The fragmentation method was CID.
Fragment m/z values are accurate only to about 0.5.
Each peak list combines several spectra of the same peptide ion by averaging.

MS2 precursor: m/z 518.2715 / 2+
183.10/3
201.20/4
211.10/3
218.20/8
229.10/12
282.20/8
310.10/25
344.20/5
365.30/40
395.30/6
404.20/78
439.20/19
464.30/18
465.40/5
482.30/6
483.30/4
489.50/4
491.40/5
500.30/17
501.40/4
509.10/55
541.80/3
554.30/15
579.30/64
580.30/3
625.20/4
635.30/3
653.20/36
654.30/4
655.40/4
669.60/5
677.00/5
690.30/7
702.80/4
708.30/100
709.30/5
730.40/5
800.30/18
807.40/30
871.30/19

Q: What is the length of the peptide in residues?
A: Number of residues: 9.

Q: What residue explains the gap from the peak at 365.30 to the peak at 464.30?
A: The distance between the peaks is 99.00, which fits the residue mass of valine (V), 99.07.

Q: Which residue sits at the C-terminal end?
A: Lysine [K].

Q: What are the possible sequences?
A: EVVEDVFAK
Assignment confidence: very strong, 99%

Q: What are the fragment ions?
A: {"218.20": "y2", "365.30": "y3", "464.30": "y4", "579.30": "y5", "708.30": "y6", "807.40": "y7", "404.20": "y7++", "229.10": "b2", "690.30": "y6-H2O", "211.10": "b2-H2O", "310.10": "b3-H2O", "439.20": "b4-H2O", "554.30": "b5-H2O", "800.30": "b7-H2O", "871.30": "b8-H2O", "509.10": "precursor-H2O++", "465.40": "y4 M+1", "580.30": "y5 M+1", "709.30": "y6 M+1"}

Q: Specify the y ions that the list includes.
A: y2, y3, y4, y5, y6 and y7.

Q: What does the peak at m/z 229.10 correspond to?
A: m/z 229.10: b2, the first 2 residues (EV), charge 1+.

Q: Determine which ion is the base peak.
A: Ion y6 is the peak at m/z 708.30: the last 6 residues (EDVFAK), charge 1+.